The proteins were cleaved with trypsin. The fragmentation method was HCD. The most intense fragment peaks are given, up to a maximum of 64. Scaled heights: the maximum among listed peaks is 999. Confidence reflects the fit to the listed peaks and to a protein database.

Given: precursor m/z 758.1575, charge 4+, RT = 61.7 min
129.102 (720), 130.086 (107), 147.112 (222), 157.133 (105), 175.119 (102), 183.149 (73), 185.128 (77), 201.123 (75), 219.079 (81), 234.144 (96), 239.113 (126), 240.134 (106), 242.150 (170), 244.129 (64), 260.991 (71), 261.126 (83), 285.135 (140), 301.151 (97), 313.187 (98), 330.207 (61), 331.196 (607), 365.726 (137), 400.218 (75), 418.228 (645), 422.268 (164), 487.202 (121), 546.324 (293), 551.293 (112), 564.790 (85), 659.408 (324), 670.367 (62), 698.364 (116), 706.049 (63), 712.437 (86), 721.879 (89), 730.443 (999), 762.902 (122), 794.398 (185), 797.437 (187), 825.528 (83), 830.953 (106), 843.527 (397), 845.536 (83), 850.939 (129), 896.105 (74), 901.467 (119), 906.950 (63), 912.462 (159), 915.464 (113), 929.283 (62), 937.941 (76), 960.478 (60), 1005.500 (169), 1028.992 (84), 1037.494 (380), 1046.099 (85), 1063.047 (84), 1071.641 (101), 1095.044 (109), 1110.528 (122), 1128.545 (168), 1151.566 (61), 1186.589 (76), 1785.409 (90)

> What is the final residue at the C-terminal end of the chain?
Lysine (K).

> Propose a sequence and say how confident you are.
AGIATHFVDSEKLAM[+15.9949]LEEDLLALKSPSK
Posterior probability: 99%
Competing matches: none found

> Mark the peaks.
730.44 [y7]; 129.10 [y1-H2O]; 418.23 [y4]; 331.20 [y3]; 843.53 [y8]; 1037.49 [b19++]; 659.41 [y6]; 546.32 [y5]; 147.11 [y1]; 797.44 [b8]; 794.40 [b15++]; 242.15 [b3]; 422.27 [y8++]; 912.46 [b9]; 285.14 [HF internal]; 365.73 [y7++]; 850.94 [b16++]; 239.11 [TH internal]; 1110.53 [b11-H2O]; 487.20 [LEED internal]; 698.36 [b7]; 915.46 [b17++]; 551.29 [b6]; 130.09 [y1-NH3]; 830.95 [y15++]; 157.13 [IA-CO internal]; 1071.64 [y10]; 313.19 [b4]; 234.14 [y2]; 712.44 [y7-H2O]; 825.53 [y8-H2O]; 261.13 [M[+15.9949]L internal]; 219.08 [AM[+15.9949] internal]; 185.13 [IA internal]; 400.22 [y4-H2O]; 906.95 [b17-NH3++]; 670.37 [a7]; 330.21 [y6++]

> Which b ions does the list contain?
b3, b4, b6, b7, b8, b9, b15, b16, b17 and b19.

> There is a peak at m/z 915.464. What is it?
m/z 915.464 represents b17++, namely the first 17 residues (AGIATHFVDSEKLAMLE), charge 2+.